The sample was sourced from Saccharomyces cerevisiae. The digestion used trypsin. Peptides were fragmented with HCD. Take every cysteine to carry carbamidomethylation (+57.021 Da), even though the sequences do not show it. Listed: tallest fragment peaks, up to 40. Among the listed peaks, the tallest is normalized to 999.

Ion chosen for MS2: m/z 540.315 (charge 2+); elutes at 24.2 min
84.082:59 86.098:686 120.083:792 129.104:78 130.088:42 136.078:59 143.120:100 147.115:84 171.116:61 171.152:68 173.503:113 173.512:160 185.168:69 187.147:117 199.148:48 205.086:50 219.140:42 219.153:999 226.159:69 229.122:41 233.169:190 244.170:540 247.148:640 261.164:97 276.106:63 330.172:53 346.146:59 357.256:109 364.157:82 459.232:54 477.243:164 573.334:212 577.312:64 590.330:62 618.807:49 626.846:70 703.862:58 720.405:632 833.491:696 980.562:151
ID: VFIFSELPK
Confidence in the match: very strong, 99%
PTMs: none; Monoisotopic mass: 1078.6063 Da; Intensity explained: 83%; Backbone bonds with an ion: 7 of 8; Source protein: Aspartate--tRNA ligase, cytoplasmic (DPS1, P04802); Protein positions: 363-371; Precursor neutral mass: 1078.615 Da
Assigned peaks:
* 147.115 = y1 +K
* 244.170 = y2 +P
* 357.256 = y3 +L
* 573.334 = y5 +SE
* 720.405 = y6 +F
* 833.491 = y7 +I
* 980.562 = y8 +F
* 247.148 = b2 +VF
* 129.104 = y1-18
* 130.088 = y1-17
* 226.159 = y2-18
* 219.153 = a2
* 233.169 = int. FI-28
* 261.164 = int. FI
* 330.172 = int. SEL
* 346.146 = int. FSE-18
* 364.157 = int. FSE
* 477.243 = int. IFSE
* 84.082 = Imm-K-17
* 86.098 = Imm-L/I
* 120.083 = Imm-F